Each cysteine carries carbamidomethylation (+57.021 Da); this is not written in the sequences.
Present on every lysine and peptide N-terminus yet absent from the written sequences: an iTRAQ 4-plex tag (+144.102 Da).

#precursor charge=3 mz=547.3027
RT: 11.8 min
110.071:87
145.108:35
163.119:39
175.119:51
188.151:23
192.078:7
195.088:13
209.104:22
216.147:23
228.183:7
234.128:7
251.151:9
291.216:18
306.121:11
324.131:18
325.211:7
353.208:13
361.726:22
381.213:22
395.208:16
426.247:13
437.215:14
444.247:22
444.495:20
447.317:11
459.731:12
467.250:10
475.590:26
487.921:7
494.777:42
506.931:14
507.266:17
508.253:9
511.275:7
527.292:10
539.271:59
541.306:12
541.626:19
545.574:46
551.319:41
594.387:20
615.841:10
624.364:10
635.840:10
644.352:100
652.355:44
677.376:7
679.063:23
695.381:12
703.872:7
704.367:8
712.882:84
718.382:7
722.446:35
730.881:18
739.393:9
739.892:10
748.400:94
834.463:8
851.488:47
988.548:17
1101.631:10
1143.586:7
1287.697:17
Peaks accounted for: 175.119 [y(1)], 447.317 [y(2)], 594.387 [y(3)], 722.446 [y(4)], 361.726 [y(4)++], 851.488 [y(5)], 426.247 [y(5)++], 988.548 [y(6)], 494.777 [y(6)++], 1101.631 [y(7)], 551.319 [y(7)++], 615.841 [y(8)++], 1287.697 [y(9)], 644.352 [y(9)++], 712.882 [y(10)++], 475.590 [y(10)+++], 216.147 [b(1)], 353.208 [b(2)], 539.271 [b(4)], 652.355 [b(5)], 395.208 [b(6)++], 459.731 [b(7)++], 834.463 [y(5)-NH3], 635.840 [y(9)-NH3++], 703.872 [y(10)-H2O++], 704.367 [y(10)-NH3++], 188.151 [a(1)], 325.211 [a(2)], 511.275 [a(4)], 624.364 [a(5)], 541.306 [p-H2O+++], 541.626 [p-NH3+++], 195.088 [internal HG], 251.151 [internal LH], 306.121 [internal HGE-H2O], 324.131 [internal HGE], 437.215 [internal HGEL], 508.253 [internal LHEQ], 677.376 [internal EQFK], 110.071 [imm H], 145.108 [whole tag]
Sequence: AHGELHEQFKR
Confidence in the match: 99%
Next best: none
Formula: C67[13C]6H114N22[15N]2O19
Precursor error: +1.7 ppm
Cleavages seen: 10 of 10
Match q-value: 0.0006
From protein: Dedicator of cytokinesis protein 7 (DOCK7, Q96N67)
Position in protein: 1953-1963
Measured neutral mass: 1638.886 Da

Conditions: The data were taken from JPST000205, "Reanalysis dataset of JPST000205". Taxon: Homo sapiens. Experimental condition: strain: HCT116; material: cells; health: colorectal cancer; itraq mix: metastatic clone (116, 117) vs non-metastatic parent clone (114, 115). Digestion enzyme: trypsin. The instrument was LTQ Orbitrap Velos.